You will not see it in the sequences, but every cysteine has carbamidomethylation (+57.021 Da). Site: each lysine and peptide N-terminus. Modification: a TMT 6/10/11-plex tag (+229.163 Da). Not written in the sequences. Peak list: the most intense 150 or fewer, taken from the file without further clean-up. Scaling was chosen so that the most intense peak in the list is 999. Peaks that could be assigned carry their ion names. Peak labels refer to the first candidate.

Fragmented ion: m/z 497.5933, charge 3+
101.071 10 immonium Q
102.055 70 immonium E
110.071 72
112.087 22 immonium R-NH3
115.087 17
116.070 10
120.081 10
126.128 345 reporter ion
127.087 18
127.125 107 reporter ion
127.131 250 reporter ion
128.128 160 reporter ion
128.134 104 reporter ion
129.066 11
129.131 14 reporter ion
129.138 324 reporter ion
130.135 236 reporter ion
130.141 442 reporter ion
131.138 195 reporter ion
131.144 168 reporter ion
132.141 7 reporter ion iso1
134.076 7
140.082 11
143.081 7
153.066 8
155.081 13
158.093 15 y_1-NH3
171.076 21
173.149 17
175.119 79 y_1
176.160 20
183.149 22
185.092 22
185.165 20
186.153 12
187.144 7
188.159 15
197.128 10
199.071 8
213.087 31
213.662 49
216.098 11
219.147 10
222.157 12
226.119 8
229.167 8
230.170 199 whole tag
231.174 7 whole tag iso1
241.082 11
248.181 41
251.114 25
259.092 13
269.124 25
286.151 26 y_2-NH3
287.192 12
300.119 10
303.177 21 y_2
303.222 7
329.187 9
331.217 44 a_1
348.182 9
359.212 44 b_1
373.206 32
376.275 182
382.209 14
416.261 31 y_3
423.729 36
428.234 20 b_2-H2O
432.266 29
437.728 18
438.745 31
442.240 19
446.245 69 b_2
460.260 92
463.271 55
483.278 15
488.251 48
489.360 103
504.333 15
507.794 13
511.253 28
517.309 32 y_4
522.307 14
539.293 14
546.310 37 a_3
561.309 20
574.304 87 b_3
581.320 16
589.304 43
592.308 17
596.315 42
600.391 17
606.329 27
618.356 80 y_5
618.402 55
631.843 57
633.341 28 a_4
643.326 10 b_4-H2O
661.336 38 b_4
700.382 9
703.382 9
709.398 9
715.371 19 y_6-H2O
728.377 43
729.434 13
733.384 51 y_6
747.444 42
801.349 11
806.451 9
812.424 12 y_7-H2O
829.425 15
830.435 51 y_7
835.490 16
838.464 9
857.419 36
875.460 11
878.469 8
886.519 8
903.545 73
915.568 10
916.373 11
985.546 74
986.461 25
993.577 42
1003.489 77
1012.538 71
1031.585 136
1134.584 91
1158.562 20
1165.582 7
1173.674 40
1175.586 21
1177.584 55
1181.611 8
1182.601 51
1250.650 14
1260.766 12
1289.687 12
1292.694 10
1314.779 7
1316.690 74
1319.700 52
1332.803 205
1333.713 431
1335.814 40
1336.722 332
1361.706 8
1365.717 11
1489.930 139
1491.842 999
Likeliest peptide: ESQSPDTTIQR
Probability: 0.90
Alternatives: none
Mods: only the fixed ones
Elemental formula: C58[13C]4H104N17[15N]O24
Calculated mass: 1489.7575 Da
Precursor error: +0.4 ppm
Intensity explained: 40%
Bond coverage: 10 of 10
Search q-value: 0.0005
Protein match: Transportin-1 (TNPO1, Q92973)
Measured neutral mass: 1489.758 Da

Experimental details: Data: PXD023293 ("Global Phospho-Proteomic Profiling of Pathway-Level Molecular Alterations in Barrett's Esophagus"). The sample was taken from Homo sapiens. Recorded for this sample: material: esophageal biopsy; multiplexed: Barrett's esophagus, paired adjacent normal and non-Barrett's control biopsies. Proteins were proteolysed with trypsin. Instrument used: Q Exactive HF-X. Processing: isotope clusters collapsed and converted to charge 1; other peaks left as measured.